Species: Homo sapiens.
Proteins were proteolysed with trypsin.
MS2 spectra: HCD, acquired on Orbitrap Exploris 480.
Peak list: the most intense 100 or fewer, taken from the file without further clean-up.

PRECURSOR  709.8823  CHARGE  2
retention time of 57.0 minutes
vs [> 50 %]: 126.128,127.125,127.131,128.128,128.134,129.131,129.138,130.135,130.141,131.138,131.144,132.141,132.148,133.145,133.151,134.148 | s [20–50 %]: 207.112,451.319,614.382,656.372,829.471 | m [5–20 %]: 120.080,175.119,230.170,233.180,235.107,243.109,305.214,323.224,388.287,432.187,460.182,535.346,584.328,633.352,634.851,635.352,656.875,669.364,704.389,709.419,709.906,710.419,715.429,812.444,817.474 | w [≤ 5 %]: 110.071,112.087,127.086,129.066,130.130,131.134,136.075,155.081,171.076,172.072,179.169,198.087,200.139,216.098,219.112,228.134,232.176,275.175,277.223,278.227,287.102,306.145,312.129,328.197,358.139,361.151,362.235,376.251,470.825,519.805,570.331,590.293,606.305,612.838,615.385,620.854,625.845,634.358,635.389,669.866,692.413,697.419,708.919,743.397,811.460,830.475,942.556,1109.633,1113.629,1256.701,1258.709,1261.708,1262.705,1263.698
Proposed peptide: SFAGNLNTYK(+304.21), probability 99%
Mods: a TMTpro tag on K10 | Formula: C58[13C]7H100N14[15N]2O19 | Explained intensity: 82% | Bond coverage: 7 of 9 | Taxon: Homo sapiens | Observed mass: 1417.750 Da | Order taken from the database: S1-F2, G4-N5
Explained peaks: 451.319 -> y1, 614.382 -> y2, 715.429 -> y3, 829.471 -> y4, 942.556 -> y5, 1113.629 -> y7, 235.107 -> b2, 306.145 -> b3, 590.293 -> b6, 697.419 -> y3-H2O, 811.460 -> y4-H2O, 812.444 -> y4-NH3, 460.182 -> b5-NH3, 207.112 -> a2, 243.109 -> internal AGN, 120.080 -> F immonium, 136.075 -> Y immonium, 305.214 -> tag ion, 126.128 -> tag reporter, 127.125 -> tag reporter, 127.131 -> tag reporter, 128.128 -> tag reporter, 128.134 -> tag reporter, 129.131 -> tag reporter, 129.138 -> tag reporter, 130.130 -> tag reporter, 130.135 -> tag reporter, 130.141 -> tag reporter, 131.134 -> tag reporter, 131.138 -> tag reporter, 131.144 -> tag reporter, 132.141 -> tag reporter, 132.148 -> tag reporter, 133.145 -> tag reporter, 133.151 -> tag reporter, 134.148 -> tag reporter, 615.385 -> y2 isotope, 830.475 -> y4 isotope